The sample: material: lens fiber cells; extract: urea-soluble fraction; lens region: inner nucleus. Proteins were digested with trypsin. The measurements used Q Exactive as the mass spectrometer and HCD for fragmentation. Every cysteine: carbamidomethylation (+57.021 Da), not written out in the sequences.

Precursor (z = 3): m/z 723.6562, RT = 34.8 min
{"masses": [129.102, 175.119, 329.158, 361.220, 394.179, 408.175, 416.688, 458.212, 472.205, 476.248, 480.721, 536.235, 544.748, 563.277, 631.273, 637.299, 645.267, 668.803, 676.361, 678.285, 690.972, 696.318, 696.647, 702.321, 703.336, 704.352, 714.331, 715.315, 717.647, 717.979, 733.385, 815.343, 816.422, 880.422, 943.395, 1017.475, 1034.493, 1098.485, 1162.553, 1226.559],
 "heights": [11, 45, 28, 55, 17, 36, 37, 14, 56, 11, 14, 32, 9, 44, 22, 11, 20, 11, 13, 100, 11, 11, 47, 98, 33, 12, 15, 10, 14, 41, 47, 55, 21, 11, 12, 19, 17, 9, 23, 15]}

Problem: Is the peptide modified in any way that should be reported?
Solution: Yes, this peptide has dioxidation on W10 and oxidation on M11.

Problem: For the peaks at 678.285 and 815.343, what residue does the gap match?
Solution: Taking the difference yields 137.058, in agreement with histidine (H), residue mass 137.059.

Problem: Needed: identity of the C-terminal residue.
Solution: Arginine, R.

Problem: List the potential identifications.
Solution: RGDYADHQQW(diox)M(ox)GLSDSVR
Confidence in the match: highly likely

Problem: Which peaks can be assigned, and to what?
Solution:
y(1): 175.119
b(3): 329.158
y(3): 361.220
b(7)^2: 408.175
b(8)^2: 472.205
y(4): 476.248
b(9)^2: 536.235
y(5): 563.277
b(10)^2: 645.267
y(11)-18^2: 668.803
y(6): 676.361
b(6): 678.285
p-64^3: 702.321
p-18^3: 717.647
p-17^3: 717.979
y(7): 733.385
b(7): 815.343
y(8)-64: 816.422
y(8): 880.422
b(8): 943.395
y(9)-64: 1034.493
y(9): 1098.485
y(10)-64: 1162.553
y(10): 1226.559